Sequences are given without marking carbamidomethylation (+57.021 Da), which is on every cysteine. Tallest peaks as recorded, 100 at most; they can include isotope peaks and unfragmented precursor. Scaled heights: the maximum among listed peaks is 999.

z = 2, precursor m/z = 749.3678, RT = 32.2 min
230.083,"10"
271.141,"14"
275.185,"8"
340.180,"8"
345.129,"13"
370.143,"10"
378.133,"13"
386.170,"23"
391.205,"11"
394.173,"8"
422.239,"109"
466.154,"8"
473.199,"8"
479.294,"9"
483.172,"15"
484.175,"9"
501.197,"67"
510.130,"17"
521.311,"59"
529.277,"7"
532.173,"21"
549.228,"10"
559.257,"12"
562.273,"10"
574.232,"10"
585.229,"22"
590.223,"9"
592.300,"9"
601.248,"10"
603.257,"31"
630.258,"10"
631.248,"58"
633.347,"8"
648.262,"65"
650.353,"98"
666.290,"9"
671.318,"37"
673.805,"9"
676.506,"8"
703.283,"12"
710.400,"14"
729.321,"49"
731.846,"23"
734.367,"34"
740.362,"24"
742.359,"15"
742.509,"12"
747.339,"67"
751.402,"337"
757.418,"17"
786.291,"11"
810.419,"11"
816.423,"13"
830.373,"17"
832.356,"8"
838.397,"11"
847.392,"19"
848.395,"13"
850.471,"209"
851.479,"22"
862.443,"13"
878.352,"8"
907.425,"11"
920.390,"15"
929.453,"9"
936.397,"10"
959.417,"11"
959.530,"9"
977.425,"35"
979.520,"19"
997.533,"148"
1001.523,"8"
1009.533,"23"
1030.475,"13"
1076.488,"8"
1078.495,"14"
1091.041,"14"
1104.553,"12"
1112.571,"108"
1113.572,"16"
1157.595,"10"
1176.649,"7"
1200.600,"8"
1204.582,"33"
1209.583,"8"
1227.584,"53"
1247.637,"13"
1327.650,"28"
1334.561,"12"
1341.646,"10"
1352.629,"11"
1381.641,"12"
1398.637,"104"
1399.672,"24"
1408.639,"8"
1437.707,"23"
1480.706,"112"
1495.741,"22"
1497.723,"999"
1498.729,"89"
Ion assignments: 422.239 = y3+, 521.311 = y4+, 650.353 = y5+, 751.402 = y6+, 850.471 = y7+, 997.533 = y8+, 1112.571 = y9+, 1227.584 = y10+, 1341.646 = y11+, 671.318 = y11++, 1398.637 = y12+, 271.141 = b3+, 386.170 = b4+, 501.197 = b5+, 648.262 = b6+, 747.339 = b7+, 977.425 = b9+, 1076.488 = b10+, 734.367 = y6-NH3+, 979.520 = y8-H2O+, 1209.583 = y10-H2O+, 1381.641 = y12-NH3+, 630.258 = b6-H2O+, 631.248 = b6-NH3+, 729.321 = b7-H2O+, 830.373 = b8-H2O+, 959.417 = b9-H2O+, 473.199 = a5+, 740.362 = prec-H2O++, 1497.723 = prec+, 378.133 = DDF internal, 851.479 = y7+ isotope, 1113.572 = y9+ isotope, 1498.729 = prec+ isotope
Interpretation: VGNDDFVTEVFQK (secure, 99%)
PTMs: none | Chemical formula: C67H100N16O23 | Monoisotopic mass: 1496.7147 Da | Precursor mass error: +4.2 ppm | Explained intensity: 75% | Bond coverage: 10 of 12

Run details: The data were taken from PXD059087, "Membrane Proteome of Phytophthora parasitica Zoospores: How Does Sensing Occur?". Species: Phytophthora nicotianae. The sample: material: zoospore flagella membrane fraction; time: zoospore stage; medium: V8 liquid medium, then 2% water agar for 7 days, zoospores released in water; extract: membrane-enriched (Mem-PER), SDS-PAGE gel band in-gel tryptic digest. Digested with trypsin. Data were collected on timsTOF Pro.